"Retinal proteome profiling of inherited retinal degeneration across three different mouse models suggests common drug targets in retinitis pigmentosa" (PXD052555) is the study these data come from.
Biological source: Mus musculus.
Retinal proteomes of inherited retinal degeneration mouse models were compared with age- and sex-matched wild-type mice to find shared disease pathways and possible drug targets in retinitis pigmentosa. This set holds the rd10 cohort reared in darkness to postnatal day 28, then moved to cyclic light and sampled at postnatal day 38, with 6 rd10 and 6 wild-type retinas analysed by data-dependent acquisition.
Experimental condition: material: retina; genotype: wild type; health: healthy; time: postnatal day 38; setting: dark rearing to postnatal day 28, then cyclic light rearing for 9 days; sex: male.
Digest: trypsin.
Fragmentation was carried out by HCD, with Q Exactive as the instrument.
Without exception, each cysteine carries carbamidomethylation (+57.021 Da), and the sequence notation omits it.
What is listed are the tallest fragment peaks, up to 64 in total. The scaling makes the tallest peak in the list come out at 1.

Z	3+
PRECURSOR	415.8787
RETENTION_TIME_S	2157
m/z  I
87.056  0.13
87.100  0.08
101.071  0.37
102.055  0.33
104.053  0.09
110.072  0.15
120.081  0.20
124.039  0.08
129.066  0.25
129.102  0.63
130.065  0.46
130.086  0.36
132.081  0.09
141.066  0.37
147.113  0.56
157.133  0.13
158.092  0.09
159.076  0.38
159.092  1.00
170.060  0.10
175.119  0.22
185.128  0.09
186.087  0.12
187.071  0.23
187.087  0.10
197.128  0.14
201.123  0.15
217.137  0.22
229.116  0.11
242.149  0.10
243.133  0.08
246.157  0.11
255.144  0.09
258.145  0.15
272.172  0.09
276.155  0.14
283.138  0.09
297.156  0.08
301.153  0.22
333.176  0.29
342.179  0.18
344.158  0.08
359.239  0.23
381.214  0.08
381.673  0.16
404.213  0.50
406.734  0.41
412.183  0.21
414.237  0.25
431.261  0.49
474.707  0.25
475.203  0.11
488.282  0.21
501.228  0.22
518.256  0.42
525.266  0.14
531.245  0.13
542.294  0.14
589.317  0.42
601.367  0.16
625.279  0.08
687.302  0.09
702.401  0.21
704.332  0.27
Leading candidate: KGDLQWNAGEK
Probability correct: 0.99
Modifications: none
Molecular formula: C54H84N16O18
Monoisotopic mass: 1244.6149 Da
Backbone bonds with an ion: 8 of 10
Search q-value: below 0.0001
Species: Mus musculus
Observed mass: 1244.614 Da
Residues whose order the peaks leave open: K1-D3
Assigned peaks:
* 147.113 = y_1
* 276.155 = y_2
* 333.176 = y_3
* 404.213 = y_4
* 518.256 = y_5
* 704.332 = y_6
* 301.153 = b_3
* 414.237 = b_4
* 542.294 = b_5
* 129.102 = y_1-H2O
* 130.086 = y_1-NH3
* 258.145 = y_2-H2O
* 501.228 = y_5-NH3
* 687.302 = y_6-NH3
* 344.158 = y_6-NH3(2+)
* 283.138 = b_3-H2O
* 525.266 = b_5-NH3
* 87.056 = immonium N
* 101.071 = immonium Q
* 102.055 = immonium E
* 159.092 = immonium W